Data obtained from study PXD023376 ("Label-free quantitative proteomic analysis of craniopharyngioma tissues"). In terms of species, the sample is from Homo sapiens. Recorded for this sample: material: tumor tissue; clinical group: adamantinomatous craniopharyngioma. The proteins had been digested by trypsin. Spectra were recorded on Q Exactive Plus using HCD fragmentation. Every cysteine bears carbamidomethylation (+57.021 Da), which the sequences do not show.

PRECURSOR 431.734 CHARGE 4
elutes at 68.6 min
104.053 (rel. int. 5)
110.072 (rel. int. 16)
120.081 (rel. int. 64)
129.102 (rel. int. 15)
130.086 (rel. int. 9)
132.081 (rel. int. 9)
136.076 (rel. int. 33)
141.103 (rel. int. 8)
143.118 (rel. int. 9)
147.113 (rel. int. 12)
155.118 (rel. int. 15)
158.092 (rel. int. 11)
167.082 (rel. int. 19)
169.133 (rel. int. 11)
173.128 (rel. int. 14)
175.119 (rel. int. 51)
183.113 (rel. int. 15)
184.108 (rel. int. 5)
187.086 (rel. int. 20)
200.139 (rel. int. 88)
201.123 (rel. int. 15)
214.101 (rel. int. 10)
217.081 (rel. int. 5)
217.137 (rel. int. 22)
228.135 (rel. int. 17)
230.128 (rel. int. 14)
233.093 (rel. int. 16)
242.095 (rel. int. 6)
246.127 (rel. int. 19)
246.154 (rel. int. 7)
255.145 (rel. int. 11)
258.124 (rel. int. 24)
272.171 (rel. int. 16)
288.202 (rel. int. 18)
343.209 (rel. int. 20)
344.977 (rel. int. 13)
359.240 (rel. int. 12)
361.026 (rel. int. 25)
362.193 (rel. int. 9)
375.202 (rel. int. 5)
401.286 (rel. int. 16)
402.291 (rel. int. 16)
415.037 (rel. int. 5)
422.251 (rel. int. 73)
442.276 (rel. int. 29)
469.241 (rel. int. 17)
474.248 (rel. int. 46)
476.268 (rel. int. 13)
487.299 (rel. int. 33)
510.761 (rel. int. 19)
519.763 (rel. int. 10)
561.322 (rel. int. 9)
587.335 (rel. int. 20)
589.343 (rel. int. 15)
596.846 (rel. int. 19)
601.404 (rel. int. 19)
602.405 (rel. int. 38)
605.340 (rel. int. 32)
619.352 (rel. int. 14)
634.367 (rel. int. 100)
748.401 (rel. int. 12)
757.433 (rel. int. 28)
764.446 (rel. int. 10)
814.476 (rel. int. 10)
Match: KQDHTIVDTVLMAPR
Confidence in the match: 0.99
Also possible: nothing close
Molecular formula: C74H126N22O23S
Calculated mass: 1722.9087 Da
Explained intensity: 24%
What each peak is:
- y1, 175.119
- y2, 272.171
- y3, 343.209
- y4, 474.248
- y5, 587.335
- b6^2, 362.193
- b8^2, 469.241
- b9^2, 519.763
- y1-NH3, 158.092
- y2-NH3, 255.145
- b2-H2O^2, 120.081
- b9-H2O^2, 510.761
- immonium M, 104.053
- immonium H, 110.072